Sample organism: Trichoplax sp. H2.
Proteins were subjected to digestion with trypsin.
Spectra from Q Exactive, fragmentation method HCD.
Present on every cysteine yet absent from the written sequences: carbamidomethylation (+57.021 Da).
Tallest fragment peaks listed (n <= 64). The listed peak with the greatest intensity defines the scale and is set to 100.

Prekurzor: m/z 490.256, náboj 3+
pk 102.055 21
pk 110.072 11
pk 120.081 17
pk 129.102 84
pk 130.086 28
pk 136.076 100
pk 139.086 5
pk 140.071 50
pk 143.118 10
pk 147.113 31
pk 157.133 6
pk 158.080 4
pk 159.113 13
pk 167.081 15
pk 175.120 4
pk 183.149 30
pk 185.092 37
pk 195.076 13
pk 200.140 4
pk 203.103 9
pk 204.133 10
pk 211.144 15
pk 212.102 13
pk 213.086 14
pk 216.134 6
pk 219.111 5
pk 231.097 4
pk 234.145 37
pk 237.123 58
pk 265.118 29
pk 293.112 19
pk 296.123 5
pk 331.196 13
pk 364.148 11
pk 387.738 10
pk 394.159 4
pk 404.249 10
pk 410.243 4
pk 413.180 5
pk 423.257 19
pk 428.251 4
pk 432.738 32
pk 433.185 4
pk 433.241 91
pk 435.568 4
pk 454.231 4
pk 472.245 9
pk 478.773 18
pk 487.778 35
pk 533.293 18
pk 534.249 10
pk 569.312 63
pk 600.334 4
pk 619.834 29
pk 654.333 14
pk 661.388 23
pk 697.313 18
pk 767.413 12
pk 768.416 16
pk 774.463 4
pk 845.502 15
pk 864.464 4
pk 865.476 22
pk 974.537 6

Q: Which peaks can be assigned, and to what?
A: 147.11 y1, 234.15 y2, 404.25 y4, 533.29 y5, 661.39 y6, 331.20 y6++, 774.46 y7, 387.74 y7++, 845.50 y8, 423.26 y8++, 487.78 y9++, 569.31 y10++, 619.83 y11++, 231.10 b2, 129.10 y1-H2O, 130.09 y1-NH3, 216.13 y2-H2O, 478.77 y9-H2O++, 213.09 b2-H2O, 102.06 a1, 203.10 a2, 237.12 internal TY-CO, 265.12 internal TY, 293.11 internal YE, 364.15 internal YEA, 394.16 internal TYE, 428.25 internal KEAV, 136.08 imm Y

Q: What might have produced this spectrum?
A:
1) ETTYEAIKEAVSK: 0.99

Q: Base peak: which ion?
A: That's imm Y at m/z 136.076, in other words the immonium ion of tyrosine.